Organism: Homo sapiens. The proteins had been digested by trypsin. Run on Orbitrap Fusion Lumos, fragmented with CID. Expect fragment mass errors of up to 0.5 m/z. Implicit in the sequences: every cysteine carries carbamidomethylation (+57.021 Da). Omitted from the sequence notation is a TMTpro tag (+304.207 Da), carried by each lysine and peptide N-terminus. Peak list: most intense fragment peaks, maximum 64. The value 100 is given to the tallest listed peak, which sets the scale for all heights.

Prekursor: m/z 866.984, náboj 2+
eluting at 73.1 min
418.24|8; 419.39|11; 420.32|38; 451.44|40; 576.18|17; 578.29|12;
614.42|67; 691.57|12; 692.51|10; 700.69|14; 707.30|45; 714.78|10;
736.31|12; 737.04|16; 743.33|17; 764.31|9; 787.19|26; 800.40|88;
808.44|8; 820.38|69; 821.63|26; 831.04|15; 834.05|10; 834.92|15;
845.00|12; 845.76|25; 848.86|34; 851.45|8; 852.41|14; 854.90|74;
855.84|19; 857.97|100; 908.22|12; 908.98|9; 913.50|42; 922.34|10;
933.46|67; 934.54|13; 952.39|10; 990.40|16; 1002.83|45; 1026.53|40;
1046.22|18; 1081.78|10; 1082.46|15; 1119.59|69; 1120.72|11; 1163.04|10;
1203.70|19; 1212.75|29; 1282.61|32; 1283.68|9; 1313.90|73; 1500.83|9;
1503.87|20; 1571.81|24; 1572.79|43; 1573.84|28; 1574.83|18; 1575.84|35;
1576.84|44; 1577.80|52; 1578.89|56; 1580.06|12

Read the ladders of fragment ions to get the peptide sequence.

The neutral mass of the precursor (m/z 866.984, 2+) is 1731.953 Da.

y ladder from the C-terminus, baseline water + proton = 19.018:
y1 451.44: +432.42 = K(+304.21)
y2 614.42: +162.98 = Y
y3 743.33: +128.91 = E
y4 800.40: +57.07 = G
y5 913.50: +113.10 = L/I
y6 1026.53: +113.03 = L/I
y ion 1212.75: +186.22 = a gap that fits W, or A + D, or E + G, or S + V (order open)
Remaining mass between the last y ion and MH+: 520.21 = a gap that fits D + T, or E + S, after taking off the terminal +304.21 (order open)

The b series goes from the N-terminus, and its starting value is a proton (1.007):
b1 420.32: +419.31 = D with the terminal +304.21
b3 578.29: +157.97 = a gap that fits A + S, or G + T (order open)
b4 707.30: +129.01 = E
b5 820.38: +113.08 = L/I
b6 933.46: +113.08 = L/I
b7 990.40: +56.94 = G
b8 1119.59: +129.19 = E
b9 1282.61: +163.02 = Y
Last b ion to whole peptide (MH+, less water): 432.34 = K(+304.21)

The complement of y 1212.75 lies 100.90 from b 420.32: T
The complement of y 1212.75 lies 57.07 from b 578.29: G

Assigned peptide DTGELLGEYK, theoretical mass 1731.954 Da. The steps do not tell L from I, so the letters chosen there are not shown by the ladders.

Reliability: secure
Ion assignments: 420.32 is b1, 451.44 is y1, 578.29 is b3, 614.42 is y2, 707.30 is b4, 743.33 is y3, 800.40 is y4, 820.38 is b5, 857.97 is prec-H2O++, 913.50 is y5, 933.46 is b6, 934.54 is b6 isotope, 990.40 is b7, 1026.53 is y6, 1119.59 is b8, 1120.72 is b8 isotope, 1212.75 is y8, 1282.61 is b9, 1283.68 is b9 isotope